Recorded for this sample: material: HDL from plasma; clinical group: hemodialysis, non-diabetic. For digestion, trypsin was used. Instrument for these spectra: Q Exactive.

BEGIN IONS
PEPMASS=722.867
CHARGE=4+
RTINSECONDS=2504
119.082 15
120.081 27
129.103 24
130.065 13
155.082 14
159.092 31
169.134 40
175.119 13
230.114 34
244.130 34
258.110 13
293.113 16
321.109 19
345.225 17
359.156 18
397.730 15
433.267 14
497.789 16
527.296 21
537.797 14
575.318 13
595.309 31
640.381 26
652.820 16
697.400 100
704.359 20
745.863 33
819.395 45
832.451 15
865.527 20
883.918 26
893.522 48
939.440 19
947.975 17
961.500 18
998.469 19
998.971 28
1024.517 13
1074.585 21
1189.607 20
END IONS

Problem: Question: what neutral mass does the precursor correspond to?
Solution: Mass (neutral) 2887.439 Da, computed as (m/z − 1.00728) × 4.

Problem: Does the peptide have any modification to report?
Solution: Yes, list deamidation on N15.

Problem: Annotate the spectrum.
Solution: 175.119 is y(1), 345.225 is y(3), 575.318 is y(5), 704.359 is y(6), 832.451 is y(7), 961.500 is y(8), 1074.585 is y(9), 537.797 is y(9)++, 1189.607 is y(10), 595.309 is y(10)++, 652.820 is y(11)++, 745.863 is y(12)++, 819.395 is y(13)++, 883.918 is y(14)++, 998.469 is y(16)++, 527.296 is b(4), 640.381 is b(5), 697.400 is b(6), 397.730 is b(7)++, 893.522 is b(8), 497.789 is b(9)++, 939.440 is y(15)-NH3++, 865.527 is a(8), 155.082 is int. GP, 230.114 is int. TQ, 258.110 is int. EQ, 359.156 is int. TQE, 120.081 is imm(F), 159.092 is imm(W), 998.971 is y(16)++ 13C

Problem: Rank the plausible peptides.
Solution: LREQLGPVTQEFWDN(deam)LEKETEGLR (prob. 0.99)

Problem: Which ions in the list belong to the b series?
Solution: b4, b5, b6, b7, b8 and b9.

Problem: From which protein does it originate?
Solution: Apolipoprotein A-I (APOA1, P02647), residues 84 to 107.